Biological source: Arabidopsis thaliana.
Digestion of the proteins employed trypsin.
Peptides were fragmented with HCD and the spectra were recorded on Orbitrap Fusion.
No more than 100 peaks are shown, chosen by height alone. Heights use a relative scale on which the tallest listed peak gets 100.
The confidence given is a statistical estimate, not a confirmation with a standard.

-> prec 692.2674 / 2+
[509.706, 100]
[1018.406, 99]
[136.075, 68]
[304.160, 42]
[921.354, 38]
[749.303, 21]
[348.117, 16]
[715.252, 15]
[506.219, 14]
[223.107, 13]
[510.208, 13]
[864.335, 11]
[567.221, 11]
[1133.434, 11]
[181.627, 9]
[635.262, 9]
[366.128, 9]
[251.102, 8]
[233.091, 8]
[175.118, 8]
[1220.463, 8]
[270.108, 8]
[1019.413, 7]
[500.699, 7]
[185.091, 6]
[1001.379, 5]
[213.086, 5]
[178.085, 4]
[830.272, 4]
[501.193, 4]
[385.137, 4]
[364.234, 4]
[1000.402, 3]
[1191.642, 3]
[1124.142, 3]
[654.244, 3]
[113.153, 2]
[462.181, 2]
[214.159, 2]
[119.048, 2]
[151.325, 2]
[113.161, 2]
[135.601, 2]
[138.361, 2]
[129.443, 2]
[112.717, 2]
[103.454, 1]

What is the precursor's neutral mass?
Subtract 1.00728 from the m/z and multiply the result by 2: 1382.520 Da.

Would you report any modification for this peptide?
No.

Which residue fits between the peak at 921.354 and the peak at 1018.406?
The spacing comes out at 97.052. That corresponds to proline (P), residue mass 97.053.

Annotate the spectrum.
- 136.08: Y immonium
- 175.12: y1
- 185.09: int. DP-28
- 213.09: int. DP
- 223.11: a2
- 233.09: b2-18
- 251.10: b2
- 270.11: int. DPG
- 304.16: y2
- 348.12: b3-18
- 366.13: b3
- 385.14: int. DPGD
- 500.70: y9-18^2+
- 501.19: y9-17^2+
- 506.22: y4
- 509.71: y9^2+
- 510.21: y9^2+ M+1
- 567.22: y10^2+
- 635.26: y5
- 749.30: y6
- 864.34: y7
- 921.35: y8
- 1000.40: y9-18
- 1001.38: y9-17
- 1018.41: y9
- 1019.41: y9 M+1
- 1133.43: y10
- 1220.46: y11

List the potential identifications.
YSDPGDNESDER
Conf.: secure, 99%
Not ruled out: nothing close

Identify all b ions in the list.
b2 and b3.